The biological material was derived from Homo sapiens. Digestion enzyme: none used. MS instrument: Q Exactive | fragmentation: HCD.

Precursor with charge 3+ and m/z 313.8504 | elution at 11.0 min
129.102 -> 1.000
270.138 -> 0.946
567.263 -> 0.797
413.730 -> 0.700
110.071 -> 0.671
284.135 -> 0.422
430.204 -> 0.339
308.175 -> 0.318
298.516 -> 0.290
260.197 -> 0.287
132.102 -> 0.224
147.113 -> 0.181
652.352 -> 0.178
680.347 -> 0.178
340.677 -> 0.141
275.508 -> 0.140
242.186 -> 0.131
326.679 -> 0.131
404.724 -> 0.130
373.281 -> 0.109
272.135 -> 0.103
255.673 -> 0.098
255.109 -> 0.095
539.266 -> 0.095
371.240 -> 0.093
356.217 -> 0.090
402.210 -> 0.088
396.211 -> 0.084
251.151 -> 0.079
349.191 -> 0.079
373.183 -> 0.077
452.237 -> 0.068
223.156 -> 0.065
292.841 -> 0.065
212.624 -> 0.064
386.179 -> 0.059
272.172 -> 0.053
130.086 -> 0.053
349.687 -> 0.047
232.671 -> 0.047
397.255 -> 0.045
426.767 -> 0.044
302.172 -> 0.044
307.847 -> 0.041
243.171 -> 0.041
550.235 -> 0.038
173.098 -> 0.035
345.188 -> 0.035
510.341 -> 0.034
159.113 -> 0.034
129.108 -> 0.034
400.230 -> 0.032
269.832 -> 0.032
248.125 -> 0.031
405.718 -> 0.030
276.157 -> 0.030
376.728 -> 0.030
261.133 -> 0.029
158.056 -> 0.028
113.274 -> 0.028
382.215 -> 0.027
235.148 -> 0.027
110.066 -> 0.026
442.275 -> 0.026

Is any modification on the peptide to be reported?
None.

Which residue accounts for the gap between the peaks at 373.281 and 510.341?
A gap of 137.060 fits histidine (H), residue mass 137.059.

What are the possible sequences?
1) DRTGHIKL (prob. 99%)

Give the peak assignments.
567.263 b5 | 110.071 H immonium | 284.135 b5^2 | 430.204 b4 | 308.175 prec-NH3^3 | 260.197 y2 | 132.102 y1 | 652.352 a6 | 680.347 b6 | 340.677 b6^2 | 275.508 y7^3 | 242.186 y2-H2O | 404.724 b7^2 | 373.281 y3 | 272.135 b2 | 255.673 y4^2 | 255.109 b2-NH3 | 539.266 a5 | 402.210 a4 | 396.211 b7-NH3^2 | 251.151 internal HI | 373.183 b3 | 452.237 internal RTGH | 223.156 internal HI-CO | 307.847 prec-H2O^3 | 243.171 y2-NH3 | 550.235 b5-NH3 | 345.188 a3 | 510.341 y4